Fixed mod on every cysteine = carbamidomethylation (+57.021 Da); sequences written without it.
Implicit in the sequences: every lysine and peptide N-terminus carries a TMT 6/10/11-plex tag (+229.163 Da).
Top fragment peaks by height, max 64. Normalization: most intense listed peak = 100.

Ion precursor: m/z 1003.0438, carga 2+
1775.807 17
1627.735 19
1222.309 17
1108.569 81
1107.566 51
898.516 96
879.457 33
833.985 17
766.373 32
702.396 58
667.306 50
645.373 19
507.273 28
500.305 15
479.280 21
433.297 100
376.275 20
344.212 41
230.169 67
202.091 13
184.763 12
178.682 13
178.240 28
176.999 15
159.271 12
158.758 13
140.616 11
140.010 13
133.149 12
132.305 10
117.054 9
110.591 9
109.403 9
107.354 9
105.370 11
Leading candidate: NYCVILDPVGPDGK
P(correct): 99%
PTMs: only the fixed ones | Formula: C84[13C]8H147N19[15N]2O26S | Error: -1.3 ppm | Explained intensity: 63% | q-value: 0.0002 | Observed mass: 2004.073 Da
Interpreted peaks:
mz,ion
230.169,intact tag
344.212,b1
376.275,y1
433.297,y2
479.280,a2
507.273,b2
645.373,y4
667.306,b3
702.396,y5
766.373,b4
879.457,b5
898.516,y7
1107.566,b7

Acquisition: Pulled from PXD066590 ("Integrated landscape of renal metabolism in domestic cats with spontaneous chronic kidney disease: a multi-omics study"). The origin of the sample is Felis catus. The sample: material: kidney cortex. The enzyme used for digestion was trypsin. Data acquired on Orbitrap Fusion Lumos.